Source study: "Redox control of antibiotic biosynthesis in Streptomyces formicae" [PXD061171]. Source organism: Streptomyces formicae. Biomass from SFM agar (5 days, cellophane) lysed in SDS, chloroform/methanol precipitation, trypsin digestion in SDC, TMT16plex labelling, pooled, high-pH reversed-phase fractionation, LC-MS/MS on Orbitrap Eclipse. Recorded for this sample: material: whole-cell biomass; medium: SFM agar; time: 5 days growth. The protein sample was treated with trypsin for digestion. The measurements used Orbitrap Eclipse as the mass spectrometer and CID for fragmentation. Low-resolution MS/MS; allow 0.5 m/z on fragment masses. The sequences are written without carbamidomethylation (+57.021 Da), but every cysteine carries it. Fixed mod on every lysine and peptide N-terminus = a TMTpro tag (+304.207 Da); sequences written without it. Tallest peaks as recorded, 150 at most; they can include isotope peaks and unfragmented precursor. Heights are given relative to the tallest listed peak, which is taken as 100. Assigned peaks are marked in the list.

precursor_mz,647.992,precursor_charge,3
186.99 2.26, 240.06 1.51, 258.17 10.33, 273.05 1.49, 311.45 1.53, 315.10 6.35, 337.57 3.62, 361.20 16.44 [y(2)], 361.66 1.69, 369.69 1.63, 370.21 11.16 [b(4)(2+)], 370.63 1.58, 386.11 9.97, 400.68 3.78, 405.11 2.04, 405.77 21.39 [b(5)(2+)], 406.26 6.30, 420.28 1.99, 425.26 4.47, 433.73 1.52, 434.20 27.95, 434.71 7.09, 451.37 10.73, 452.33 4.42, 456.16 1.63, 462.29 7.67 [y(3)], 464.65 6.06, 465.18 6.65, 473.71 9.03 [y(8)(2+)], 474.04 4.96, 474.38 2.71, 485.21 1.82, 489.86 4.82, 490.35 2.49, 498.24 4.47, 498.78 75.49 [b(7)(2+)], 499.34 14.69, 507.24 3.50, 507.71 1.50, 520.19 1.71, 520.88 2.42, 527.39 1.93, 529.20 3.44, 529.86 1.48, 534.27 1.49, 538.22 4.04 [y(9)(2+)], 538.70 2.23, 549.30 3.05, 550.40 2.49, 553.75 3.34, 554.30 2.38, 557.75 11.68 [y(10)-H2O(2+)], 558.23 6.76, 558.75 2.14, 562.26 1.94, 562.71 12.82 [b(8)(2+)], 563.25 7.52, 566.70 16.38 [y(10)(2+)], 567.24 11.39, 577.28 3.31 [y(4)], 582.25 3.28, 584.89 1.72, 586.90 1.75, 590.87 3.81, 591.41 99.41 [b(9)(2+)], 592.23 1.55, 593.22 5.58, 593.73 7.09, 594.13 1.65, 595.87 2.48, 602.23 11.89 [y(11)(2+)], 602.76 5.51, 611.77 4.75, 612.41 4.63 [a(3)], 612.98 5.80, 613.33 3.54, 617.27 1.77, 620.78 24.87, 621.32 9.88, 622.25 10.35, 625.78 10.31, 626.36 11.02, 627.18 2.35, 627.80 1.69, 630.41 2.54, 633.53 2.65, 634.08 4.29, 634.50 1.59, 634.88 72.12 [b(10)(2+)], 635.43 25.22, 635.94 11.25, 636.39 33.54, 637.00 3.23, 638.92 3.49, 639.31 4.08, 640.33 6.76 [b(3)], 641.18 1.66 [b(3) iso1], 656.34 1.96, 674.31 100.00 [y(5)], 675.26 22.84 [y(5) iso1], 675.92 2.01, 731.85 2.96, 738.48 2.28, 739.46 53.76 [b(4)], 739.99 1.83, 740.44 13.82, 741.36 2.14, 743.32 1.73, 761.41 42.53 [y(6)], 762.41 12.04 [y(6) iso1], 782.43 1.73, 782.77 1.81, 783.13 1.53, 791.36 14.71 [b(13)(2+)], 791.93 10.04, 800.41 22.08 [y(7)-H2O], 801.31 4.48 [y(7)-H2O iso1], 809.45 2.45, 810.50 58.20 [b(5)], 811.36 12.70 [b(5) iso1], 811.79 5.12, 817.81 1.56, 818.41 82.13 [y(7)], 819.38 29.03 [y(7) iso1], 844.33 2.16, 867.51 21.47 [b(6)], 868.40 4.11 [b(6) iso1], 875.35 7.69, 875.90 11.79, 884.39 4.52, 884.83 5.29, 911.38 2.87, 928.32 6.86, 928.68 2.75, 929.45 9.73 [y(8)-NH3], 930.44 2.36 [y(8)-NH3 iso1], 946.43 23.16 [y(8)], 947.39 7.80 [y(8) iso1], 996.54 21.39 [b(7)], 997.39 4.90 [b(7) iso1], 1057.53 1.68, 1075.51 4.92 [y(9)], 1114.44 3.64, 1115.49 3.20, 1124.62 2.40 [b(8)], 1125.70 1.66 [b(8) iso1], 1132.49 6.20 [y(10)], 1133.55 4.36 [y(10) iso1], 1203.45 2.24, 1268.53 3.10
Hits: {"FSTVAGEQGSPDTWR": 0.99}
Modified residues: only the fixed ones; Elemental formula: C79[13C]7H129N21[15N]2O28; Calculated monoisotopic mass: 1940.9553 Da; Matched intensity: 64%; Residues the ladder does not order: F1-T3, W14-R15